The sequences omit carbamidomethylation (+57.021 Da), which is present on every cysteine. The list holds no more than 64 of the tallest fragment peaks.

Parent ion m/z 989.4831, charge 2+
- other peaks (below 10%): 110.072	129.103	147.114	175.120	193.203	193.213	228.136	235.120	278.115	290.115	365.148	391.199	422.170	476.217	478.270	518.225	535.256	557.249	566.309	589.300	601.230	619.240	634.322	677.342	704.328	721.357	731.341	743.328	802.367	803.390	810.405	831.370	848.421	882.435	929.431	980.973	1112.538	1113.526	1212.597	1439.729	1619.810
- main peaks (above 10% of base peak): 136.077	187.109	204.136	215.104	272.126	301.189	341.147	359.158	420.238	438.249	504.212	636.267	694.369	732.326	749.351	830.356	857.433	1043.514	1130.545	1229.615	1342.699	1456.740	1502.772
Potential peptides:
1) DVGSYNLVSWYQQHPGK, probability 99%
Modified residues: none
Formula: C90H128N24O27
Theoretical neutral mass: 1976.9381 Da
Intensity explained: 84%
Bonds covered: 15 of 16
Protein match: Immunoglobulin lambda variable 2-23 (IGLV2-23, P01705)
Location: 47-63
Precursor neutral mass: 1976.952 Da
Order taken from the database: D1-V2
Annotated peaks: immonium H at 110.07, y1-H2O at 129.10, immonium Y at 136.08, y1 at 147.11, a2 at 187.11, y2 at 204.14, b2 at 215.10, int NL at 228.14, int HP at 235.12, b3 at 272.13, int YN at 278.12, y3 at 301.19, b4-H2O at 341.15, b4 at 359.16, int SYN at 365.15, int YNL at 391.20, y4-H2O at 420.24, int GSYN at 422.17, y4 at 438.25, b5-H2O at 504.21, int YQQH at 557.25, y5 at 566.31, b6-NH3 at 619.24, b6 at 636.27, y6-NH3 at 677.34, y6 at 694.37, a7 at 721.36, b7-H2O at 731.34, b7-NH3 at 732.33, b7 at 749.35, y13++ at 810.41, b8 at 848.42, y7 at 857.43, y15++ at 882.44, p-NH3++ at 980.97, y8 at 1043.51, y9-H2O at 1112.54, y9-NH3 at 1113.53, y9 at 1130.55, y10-NH3 at 1212.60, y10 at 1229.62, y11 at 1342.70, y12-NH3 at 1439.73, y12 at 1456.74, y13 at 1619.81

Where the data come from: Organism of origin: Homo sapiens. Recorded for this sample: material: saliva; clinical group: healthy; fraction: 6. MS2 fragmentation method: HCD.